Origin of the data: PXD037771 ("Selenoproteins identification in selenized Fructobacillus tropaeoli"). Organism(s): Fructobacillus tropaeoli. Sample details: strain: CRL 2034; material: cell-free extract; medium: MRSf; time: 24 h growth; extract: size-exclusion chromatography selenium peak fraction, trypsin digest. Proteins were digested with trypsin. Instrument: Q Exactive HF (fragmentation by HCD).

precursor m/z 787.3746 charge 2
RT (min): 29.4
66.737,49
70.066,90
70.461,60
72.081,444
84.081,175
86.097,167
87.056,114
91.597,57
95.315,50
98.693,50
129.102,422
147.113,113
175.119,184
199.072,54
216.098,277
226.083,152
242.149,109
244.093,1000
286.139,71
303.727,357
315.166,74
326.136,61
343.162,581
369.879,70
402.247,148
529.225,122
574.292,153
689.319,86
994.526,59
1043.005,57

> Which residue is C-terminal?
R = arginine.

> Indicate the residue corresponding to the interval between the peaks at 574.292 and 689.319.
For a gap of 115.027, the match is aspartate (D), with residue mass 115.027.

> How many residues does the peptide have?
Residues: 14.

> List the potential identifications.
NEVADVKEDGDNIR [very high, 99%]

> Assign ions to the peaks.
175.119 (y1 +R), 402.247 (y3 +NI), 574.292 (y5 +GD), 689.319 (y6 +D), 244.093 (b2 +NE), 343.162 (b3 +V), 529.225 (b5 +AD), 226.083 (b2-H2O), 326.136 (b3-NH3), 87.056 (a1), 216.098 (a2), 315.166 (a3), 286.139 (int VAD), 72.081 (imm(V)), 84.081 (imm(K-NH3)), 86.097 (imm(L/I))

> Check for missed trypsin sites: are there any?
Cleavage was missed after K7, for a total of 1.

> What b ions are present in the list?
b2, b3 and b5.